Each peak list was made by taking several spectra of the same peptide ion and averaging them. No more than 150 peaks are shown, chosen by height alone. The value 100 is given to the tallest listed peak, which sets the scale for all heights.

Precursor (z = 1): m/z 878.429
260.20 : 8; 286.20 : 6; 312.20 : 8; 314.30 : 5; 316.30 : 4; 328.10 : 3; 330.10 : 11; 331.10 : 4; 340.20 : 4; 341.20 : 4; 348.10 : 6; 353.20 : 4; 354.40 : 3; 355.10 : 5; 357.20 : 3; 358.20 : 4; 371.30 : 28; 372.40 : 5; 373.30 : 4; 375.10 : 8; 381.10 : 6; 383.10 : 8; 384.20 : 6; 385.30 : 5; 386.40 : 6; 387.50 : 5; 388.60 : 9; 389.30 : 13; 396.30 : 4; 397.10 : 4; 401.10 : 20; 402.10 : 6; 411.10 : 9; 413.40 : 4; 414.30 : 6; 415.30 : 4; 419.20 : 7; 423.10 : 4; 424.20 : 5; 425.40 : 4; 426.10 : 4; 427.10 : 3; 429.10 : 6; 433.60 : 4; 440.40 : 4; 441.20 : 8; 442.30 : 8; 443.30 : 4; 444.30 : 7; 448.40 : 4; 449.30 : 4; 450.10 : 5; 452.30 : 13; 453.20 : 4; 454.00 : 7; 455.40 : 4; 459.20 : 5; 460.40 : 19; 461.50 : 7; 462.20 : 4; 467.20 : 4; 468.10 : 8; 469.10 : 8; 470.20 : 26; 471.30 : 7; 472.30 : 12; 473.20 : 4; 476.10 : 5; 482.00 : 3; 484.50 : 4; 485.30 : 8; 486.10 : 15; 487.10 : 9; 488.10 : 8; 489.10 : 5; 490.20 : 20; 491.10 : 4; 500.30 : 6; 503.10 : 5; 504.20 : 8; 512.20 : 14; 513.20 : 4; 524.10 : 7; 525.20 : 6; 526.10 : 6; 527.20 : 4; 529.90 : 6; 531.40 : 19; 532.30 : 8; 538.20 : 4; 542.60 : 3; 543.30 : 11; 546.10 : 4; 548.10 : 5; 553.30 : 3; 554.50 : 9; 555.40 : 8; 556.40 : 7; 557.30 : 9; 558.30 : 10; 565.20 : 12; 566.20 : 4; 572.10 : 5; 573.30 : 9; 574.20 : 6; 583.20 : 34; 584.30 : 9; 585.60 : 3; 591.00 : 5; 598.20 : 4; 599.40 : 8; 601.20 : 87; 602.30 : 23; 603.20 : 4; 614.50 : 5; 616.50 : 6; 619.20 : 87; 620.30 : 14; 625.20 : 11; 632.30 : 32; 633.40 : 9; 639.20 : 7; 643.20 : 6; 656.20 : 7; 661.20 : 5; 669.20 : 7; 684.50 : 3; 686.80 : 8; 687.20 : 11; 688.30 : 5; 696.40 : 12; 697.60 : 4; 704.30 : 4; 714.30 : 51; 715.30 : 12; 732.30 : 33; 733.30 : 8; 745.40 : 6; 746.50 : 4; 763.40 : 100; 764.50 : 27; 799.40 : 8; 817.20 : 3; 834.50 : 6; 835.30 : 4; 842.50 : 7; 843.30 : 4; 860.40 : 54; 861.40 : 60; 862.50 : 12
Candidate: DMTAAELK
Estimated probability: 99%
Close rivals: none close
PTMs: none; Calculated monoisotopic mass: 877.4215 Da; Explained intensity: 45%; Source protein: Aspartate--tRNA ligase (aspS, P21889); Order not shown by the fragments: none
Ion assignments: 260.20 y2, 389.30 y3, 401.10 b4-H2O, 402.10 b4-H2O isotope, 442.30 y4-H2O, 490.20 b5, 491.10 b5 isotope, 531.40 y5, 532.30 y5 isotope, 601.20 b6-H2O, 602.30 b6-H2O isotope, 619.20 b6, 620.30 b6 isotope, 632.30 y6, 633.40 y6 isotope, 714.30 b7-H2O, 715.30 b7-H2O isotope, 732.30 b7, 733.30 b7 isotope, 763.40 y7, 764.50 y7 isotope, 860.40 parent-H2O, 861.40 parent-NH3

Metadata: Derived from Escherichia coli. The spectra were recorded with CID fragmentation. Expect fragment mass errors of up to 0.5 m/z.